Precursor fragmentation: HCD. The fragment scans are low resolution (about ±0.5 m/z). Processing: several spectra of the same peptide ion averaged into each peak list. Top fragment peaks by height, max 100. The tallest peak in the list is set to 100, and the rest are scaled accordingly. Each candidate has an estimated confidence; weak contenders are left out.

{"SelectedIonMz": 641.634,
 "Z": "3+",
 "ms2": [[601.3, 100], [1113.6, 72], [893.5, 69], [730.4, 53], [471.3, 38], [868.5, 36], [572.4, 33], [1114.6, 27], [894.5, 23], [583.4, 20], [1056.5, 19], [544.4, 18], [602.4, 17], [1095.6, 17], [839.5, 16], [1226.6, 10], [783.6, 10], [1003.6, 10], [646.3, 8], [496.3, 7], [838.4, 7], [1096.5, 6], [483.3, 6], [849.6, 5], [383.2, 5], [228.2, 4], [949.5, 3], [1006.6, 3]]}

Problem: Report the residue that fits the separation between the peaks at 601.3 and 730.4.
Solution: The gap amounts to 129.1; the matching residue is glutamate (E) at residue mass 129.0.

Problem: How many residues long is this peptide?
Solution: 16 amino acid residues.

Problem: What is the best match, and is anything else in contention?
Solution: RNEAEPLGYYESEHTK, probability 0.99

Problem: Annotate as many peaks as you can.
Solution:
mz,ion
601.3,y5
1113.6,y9
893.5,y7
730.4,y6
471.3,b4
572.4,a5
1114.6,y9 isotope
894.5,y7 isotope
583.4,y5-H2O or b5-NH3
1056.5,y8
602.4,y5 isotope
1095.6,y9-H2O
839.5,a8
1226.6,y10
496.3,y4-H2O
838.4,b14++
849.6,b8-H2O
383.2,b3-NH3